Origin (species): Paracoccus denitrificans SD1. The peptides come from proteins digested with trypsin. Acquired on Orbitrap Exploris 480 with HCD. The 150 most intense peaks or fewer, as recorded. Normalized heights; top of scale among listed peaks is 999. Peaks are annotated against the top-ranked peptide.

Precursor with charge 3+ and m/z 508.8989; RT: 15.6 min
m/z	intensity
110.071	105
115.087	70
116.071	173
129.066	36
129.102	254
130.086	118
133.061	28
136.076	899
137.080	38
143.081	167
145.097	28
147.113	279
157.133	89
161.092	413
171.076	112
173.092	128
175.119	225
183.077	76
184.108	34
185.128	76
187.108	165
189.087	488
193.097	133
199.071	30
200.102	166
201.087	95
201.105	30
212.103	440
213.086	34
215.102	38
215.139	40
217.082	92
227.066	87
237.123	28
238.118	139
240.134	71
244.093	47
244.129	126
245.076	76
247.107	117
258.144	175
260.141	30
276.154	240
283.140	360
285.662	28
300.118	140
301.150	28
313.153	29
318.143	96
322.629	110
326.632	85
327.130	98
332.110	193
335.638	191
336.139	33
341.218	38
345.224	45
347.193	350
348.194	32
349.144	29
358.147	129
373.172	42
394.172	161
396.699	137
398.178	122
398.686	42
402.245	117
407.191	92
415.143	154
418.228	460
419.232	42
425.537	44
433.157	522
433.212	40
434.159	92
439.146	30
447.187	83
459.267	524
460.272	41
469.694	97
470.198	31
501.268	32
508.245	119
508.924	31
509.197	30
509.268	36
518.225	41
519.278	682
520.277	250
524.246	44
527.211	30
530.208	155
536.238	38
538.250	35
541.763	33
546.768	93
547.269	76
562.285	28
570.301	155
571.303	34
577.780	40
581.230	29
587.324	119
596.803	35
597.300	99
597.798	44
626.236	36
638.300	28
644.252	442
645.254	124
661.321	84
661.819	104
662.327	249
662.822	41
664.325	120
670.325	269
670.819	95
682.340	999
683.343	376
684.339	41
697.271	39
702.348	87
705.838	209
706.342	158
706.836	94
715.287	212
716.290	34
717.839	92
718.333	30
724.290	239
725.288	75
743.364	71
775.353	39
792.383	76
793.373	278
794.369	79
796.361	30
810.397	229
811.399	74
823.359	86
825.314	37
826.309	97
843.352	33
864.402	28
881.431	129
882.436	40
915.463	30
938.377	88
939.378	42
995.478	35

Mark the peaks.
* 147.113 = y1+ +K
* 276.154 = y2+ +E
* 347.193 = y3+ +A
* 418.228 = y4+ +A
* 519.278 = y5+ +T
* 260.141 = y5++
* 682.340 = y6+ +Y
* 810.397 = y7+ +Q
* 881.431 = y8+ +A
* 995.478 = y9+ +N
* 546.768 = y10++ +P
* 189.087 = b2+ +TS
* 433.157 = b4+ +ED
* 530.208 = b5+ +P
* 644.252 = b6+ +N
* 715.287 = b7+ +A
* 843.352 = b8+ +Q
* 129.102 = y1-H2O+
* 130.086 = y1-NH3+
* 258.144 = y2-H2O+
* 501.268 = y5-H2O+
* 664.325 = y6-H2O+
* 792.383 = y7-H2O+
* 793.373 = y7-NH3+
* 396.699 = y7-H2O++
* 864.402 = y8-NH3+
* 538.250 = y10-NH3++
* 171.076 = b2-H2O+
* 300.118 = b3-H2O+
* 415.143 = b4-H2O+
* 626.236 = b6-H2O+
* 697.271 = b7-H2O+
* 161.092 = a2+
* 115.087 = int. AA-CO
* 143.081 = int. AA
* 145.097 = int. TA-CO
* 173.092 = int. TA
* 183.077 = int. AE-H2O
* 184.108 = int. PN-CO
* 199.071 = int. SE-H2O
* 200.102 = int. AQ
* 201.087 = int. AE
* 212.103 = int. PN
* 213.086 = int. DP
* 217.082 = int. SE
* 227.066 = int. ED-H2O
* 244.129 = int. TAA
* 245.076 = int. ED
* 283.140 = int. PNA
* 327.130 = int. DPN
* 332.110 = int. SED
* 373.172 = int. TAAE
* 407.191 = int. YTAA
* 136.076 = immonium Y
* 137.080 = immonium Y isotope
* 201.105 = int. AQ isotope
* 348.194 = y3+ isotope
* 419.232 = y4+ isotope
* 434.159 = b4+ isotope
* 520.277 = y5+ isotope
* 547.269 = y10++ isotope
* 645.254 = b6+ isotope
* 683.343 = y6+ isotope
* 716.290 = b7+ isotope
* 811.399 = y7+ isotope
* 882.436 = y8+ isotope

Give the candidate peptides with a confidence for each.
TSEDPNAQYTAAEK (confidence 0.99)